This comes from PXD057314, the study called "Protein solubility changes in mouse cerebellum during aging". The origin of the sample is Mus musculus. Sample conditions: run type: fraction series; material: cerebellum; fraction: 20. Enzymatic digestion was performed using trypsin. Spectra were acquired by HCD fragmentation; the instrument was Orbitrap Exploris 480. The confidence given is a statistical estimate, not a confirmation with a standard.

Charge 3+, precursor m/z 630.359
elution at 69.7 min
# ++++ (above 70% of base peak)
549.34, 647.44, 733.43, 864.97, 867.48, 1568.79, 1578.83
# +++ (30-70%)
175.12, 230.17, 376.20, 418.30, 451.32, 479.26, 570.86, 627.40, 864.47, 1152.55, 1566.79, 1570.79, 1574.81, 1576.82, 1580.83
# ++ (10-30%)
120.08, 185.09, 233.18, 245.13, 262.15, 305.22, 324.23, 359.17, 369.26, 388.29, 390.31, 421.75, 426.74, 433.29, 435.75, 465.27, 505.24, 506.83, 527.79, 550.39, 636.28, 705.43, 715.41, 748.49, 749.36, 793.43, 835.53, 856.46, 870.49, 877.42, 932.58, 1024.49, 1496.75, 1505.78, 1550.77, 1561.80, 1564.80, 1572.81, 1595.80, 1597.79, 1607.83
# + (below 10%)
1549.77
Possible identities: {"[TMTpro]-K[TMTpro]QFQLMENSR": "99%"}
Modifications: a TMTpro tag on the N-terminus and a TMTpro tag on K1 | Calculated monoisotopic mass: 1888.0486 Da | Organism: Mus musculus | Precursor neutral mass: 1888.055 Da | Residues the ladder does not order: none
Fragment ions: 120.08 -> imm. F | 175.12 -> y1 | 245.13 -> y2-NH3 | 262.15 -> y2 | 305.22 -> tag ion | 359.17 -> y3-NH3 | 369.26 -> b1²⁺ | 376.20 -> y3 | 433.29 -> b2²⁺ | 505.24 -> y4 | 506.83 -> b3²⁺ | 570.86 -> b4²⁺ | 627.40 -> b5²⁺ | 636.28 -> y5 | 749.36 -> y6 | 877.42 -> y7 | 1024.49 -> y8 | 1152.55 -> y9